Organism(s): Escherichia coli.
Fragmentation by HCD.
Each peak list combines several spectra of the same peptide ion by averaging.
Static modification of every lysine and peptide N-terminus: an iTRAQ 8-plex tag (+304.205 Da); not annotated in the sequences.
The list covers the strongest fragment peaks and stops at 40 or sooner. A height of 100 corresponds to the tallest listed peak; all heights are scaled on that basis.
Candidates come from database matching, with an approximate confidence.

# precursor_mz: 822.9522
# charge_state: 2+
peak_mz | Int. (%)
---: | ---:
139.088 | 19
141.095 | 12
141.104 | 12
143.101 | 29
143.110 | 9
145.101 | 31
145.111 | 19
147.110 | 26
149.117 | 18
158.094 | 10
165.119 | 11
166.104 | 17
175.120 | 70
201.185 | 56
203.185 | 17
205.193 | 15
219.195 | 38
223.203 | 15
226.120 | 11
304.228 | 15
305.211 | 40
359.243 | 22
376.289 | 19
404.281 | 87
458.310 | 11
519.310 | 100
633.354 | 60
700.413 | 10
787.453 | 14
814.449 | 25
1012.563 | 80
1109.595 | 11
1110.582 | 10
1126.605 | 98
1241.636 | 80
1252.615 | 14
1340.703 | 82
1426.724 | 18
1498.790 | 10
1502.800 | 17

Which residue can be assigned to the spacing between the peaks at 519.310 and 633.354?
Gap of 114.044 observed, consistent with residue mass 114.043 for asparagine (N).

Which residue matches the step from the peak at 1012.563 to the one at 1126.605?
The gap equals 114.042 and corresponds to asparagine (N), which has a residue mass of 114.043.

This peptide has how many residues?
Its length is 12 residues.

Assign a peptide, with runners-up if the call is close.
VDNPQSNQVALR
Confidence in the match: 99%

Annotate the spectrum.
519.310 is b2 | 1126.605 is y10 | 404.281 is b1 | 1340.703 is b10-NH3 | 1012.563 is y9 | 1241.636 is y11 | 175.120 is y1 | 633.354 is b3 | 305.211 is tag ion | 814.449 is parent-NH3 2+ | 359.243 is y3 | 376.289 is a1 | 787.453 is y7 | 458.310 is y4 | 1109.595 is y10-NH3 | 226.120 is PQ internal | 700.413 is y6 | 1110.582 is y10-NH3 isotope | 158.094 is y1-NH3

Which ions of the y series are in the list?
y1, y3, y4, y6, y7, y9, y10 and y11.